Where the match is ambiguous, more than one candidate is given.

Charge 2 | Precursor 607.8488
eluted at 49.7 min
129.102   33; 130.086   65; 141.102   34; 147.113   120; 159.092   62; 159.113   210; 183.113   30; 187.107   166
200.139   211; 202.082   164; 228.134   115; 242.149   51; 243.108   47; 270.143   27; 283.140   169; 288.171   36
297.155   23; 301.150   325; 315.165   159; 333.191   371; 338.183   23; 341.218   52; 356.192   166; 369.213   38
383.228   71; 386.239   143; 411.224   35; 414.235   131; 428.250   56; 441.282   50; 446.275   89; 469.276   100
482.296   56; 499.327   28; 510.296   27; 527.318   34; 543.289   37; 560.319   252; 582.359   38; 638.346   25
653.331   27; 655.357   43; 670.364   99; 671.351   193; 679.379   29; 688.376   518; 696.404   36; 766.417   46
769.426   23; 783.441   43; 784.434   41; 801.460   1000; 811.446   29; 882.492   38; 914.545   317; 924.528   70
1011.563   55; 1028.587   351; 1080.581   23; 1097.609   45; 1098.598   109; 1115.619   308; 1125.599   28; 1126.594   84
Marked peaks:
| m/z | ion |
|---|---|
| 147.113 | y1 +K |
| 333.191 | y2 +W |
| 446.275 | y3 +I |
| 560.319 | y4 +N |
| 688.376 | y5 +Q |
| 801.460 | y6 +L |
| 914.545 | y7 +L |
| 1028.587 | y8 +N |
| 1115.619 | y9 +S |
| 187.107 | b2 +VS |
| 301.150 | b3 +N |
| 414.235 | b4 +L |
| 527.318 | b5 +L |
| 769.426 | b7 +QN |
| 129.102 | y1-18 |
| 130.086 | y1-17 |
| 543.289 | y4-17 |
| 671.351 | y5-17 |
| 784.434 | y6-17 |
| 1011.563 | y8-17 |
| 1097.609 | y9-18 |
| 1098.598 | y9-17 |
| 283.140 | b3-18 |
| 510.296 | b5-17 |
| 638.346 | b6-17 |
| 159.113 | a2 |
| 386.239 | a4 |
| 200.139 | int. NL-28 |
| 202.082 | int. SN |
| 228.134 | int. NL |
| 242.149 | int. LQ |
| 243.108 | int. QN |
| 297.155 | int. SNL-18 |
| 315.165 | int. SNL |
| 341.218 | int. NLL |
| 356.192 | int. LQN |
| 428.250 | int. SNLL |
| 469.276 | int. NLLQ |
| 159.092 | imm(W) |
Candidate: VSNLLQNIWK (prob. 0.99)
Mods: none
Chemical formula: C56H91N15O15
Monoisotopic mass: 1213.6819 Da
Mass error: +0.9 ppm
Matched intensity: 86%
Cleavages seen: 9 of 9
Protein match: Ubiquitin carboxyl-terminal hydrolase 38 (USP38, Q8NB14)
Species: Homo sapiens
Stretches of unproven order: none

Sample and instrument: Source organism: Homo sapiens. Enzyme used for proteolysis: trypsin. Spectra were acquired by HCD fragmentation.